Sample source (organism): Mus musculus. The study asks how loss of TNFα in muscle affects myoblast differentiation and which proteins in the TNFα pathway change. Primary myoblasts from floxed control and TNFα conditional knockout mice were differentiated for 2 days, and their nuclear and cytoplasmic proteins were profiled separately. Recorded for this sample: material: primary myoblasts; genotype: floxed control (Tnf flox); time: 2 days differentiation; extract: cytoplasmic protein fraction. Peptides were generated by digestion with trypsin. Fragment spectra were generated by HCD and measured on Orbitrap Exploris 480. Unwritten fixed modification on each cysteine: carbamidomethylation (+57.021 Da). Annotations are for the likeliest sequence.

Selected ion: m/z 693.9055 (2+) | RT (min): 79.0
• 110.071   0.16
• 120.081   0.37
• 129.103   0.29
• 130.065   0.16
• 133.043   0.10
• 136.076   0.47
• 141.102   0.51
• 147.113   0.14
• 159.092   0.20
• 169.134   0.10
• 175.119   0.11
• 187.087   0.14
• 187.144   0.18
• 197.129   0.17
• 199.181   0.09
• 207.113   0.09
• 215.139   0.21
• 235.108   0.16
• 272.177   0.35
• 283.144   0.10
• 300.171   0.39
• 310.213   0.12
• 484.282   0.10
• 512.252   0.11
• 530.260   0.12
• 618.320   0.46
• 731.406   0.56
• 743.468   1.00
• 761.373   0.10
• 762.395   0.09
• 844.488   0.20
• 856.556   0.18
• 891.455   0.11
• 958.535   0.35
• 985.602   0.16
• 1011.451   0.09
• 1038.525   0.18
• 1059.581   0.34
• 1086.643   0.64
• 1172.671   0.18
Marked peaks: 175.119 = y1; 618.320 = y5; 731.406 = y6; 844.488 = y7; 958.535 = y8; 1059.581 = y9; 1172.671 = y10; 215.139 = b2; 197.129 = b2-H2O; 310.213 = b3-H2O; 187.144 = a2
Leading candidate: LTLTNLISLNER (confidence 0.99)
Mods: none | Precursor mass error: +6.2 ppm | Protein's organism: Mus musculus